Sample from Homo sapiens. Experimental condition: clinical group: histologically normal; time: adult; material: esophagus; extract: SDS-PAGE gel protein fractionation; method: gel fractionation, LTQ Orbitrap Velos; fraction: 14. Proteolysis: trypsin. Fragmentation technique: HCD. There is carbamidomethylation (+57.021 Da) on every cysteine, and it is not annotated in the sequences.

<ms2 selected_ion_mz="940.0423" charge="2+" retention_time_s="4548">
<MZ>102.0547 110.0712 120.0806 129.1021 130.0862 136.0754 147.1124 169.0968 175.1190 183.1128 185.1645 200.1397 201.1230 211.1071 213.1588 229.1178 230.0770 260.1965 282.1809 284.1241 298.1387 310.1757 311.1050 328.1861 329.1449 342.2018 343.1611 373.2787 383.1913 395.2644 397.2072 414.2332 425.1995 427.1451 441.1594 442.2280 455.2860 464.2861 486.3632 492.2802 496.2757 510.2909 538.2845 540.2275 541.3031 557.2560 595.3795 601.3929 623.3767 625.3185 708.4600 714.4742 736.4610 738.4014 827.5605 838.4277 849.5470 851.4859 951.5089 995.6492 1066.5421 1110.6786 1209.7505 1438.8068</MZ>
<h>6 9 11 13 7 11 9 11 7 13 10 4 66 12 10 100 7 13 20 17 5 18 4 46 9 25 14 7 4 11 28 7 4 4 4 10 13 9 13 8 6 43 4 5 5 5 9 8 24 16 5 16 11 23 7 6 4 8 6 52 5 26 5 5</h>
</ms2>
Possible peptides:
  EVVLDNVDPAILDLIIK, 99%
Mods: none
Elemental formula: C86H147N19O27
Monoisotopic mass: 1878.0714 Da
Cleavages seen: 13 of 16
Source protein: Kelch-like protein 41 (KLHL41, O60662)
Protein's organism: Homo sapiens
Peak annotations: 102.05 a1, 129.10 y1-H2O, 130.09 y1-NH3, 147.11 y1, 169.10 internal PA, 185.16 internal VL-CO, 201.12 a2, 211.11 b2-H2O, 213.16 internal VL, 229.12 b2, 230.08 internal DN, 260.20 y2, 282.18 internal PAI, 284.12 internal DPA, 310.18 b3-H2O, 328.19 b3, 329.14 internal DNV, 342.20 internal ILD, 343.16 internal LDN, 373.28 y3, 383.19 internal VDPA, 395.26 internal PAIL, 397.21 internal DPAI, 442.23 internal VLDN, 455.29 internal ILDL, 486.36 y4, 510.29 internal PAILD, 538.28 b5-H2O, 601.39 y5, 623.38 internal PAILDL, 714.47 y6, 827.56 y7, 995.65 y9, 1110.68 y10, 1209.75 y11, 1438.81 y13